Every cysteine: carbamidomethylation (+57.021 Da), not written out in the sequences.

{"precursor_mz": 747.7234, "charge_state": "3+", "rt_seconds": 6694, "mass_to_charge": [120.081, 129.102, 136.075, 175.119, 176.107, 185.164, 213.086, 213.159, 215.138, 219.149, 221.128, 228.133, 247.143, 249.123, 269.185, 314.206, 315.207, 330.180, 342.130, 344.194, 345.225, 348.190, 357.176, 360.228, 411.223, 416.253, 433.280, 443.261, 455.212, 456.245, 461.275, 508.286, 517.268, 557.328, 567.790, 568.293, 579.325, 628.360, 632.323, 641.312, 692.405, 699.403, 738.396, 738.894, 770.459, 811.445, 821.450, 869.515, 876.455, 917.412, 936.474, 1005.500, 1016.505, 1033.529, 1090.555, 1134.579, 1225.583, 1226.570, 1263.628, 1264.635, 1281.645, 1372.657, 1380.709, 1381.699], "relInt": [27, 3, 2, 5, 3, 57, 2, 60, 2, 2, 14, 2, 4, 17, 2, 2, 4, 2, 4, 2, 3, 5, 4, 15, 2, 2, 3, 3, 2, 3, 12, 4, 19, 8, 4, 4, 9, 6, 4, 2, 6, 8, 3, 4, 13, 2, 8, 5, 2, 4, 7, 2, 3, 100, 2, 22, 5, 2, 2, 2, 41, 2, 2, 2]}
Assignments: 120.081 Imm-F, 129.102 y(1)-H2O, 228.133 b(3), 357.176 b(4), 456.245 b(5), 557.328 y(5), 628.360 y(6), 699.403 y(7), 869.515 y(9), 1225.583 b(11), 1372.657 b(12)
ID: AGVEVPKNWDEFVAAAPALEK, probable
Modifications: none
Formula: C103H157N25O31
Cleavages seen: 8 of 20
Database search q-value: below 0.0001
Residues whose order the peaks leave open: A1-V3, P6-E11, V13-A14, P17-K21
Further peaks fit a co-eluting peptide: IVFTPDEIAYAVR/2 at m/z 747.40, with 175.119 y(1), 213.159 b(2), 345.225 y(3), 360.228 b(3), 461.275 b(4), 508.286 y(4), 579.325 y(5), 692.405 y(6), 821.450 y(7), 936.474 y(8), 1033.529 y(9), 1134.579 y(10), 1281.645 y(11), 1380.709 y(12)

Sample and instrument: Proteolysis was carried out with trypsin. Instrument used: Orbitrap Exploris 480. Fragmentation used: HCD.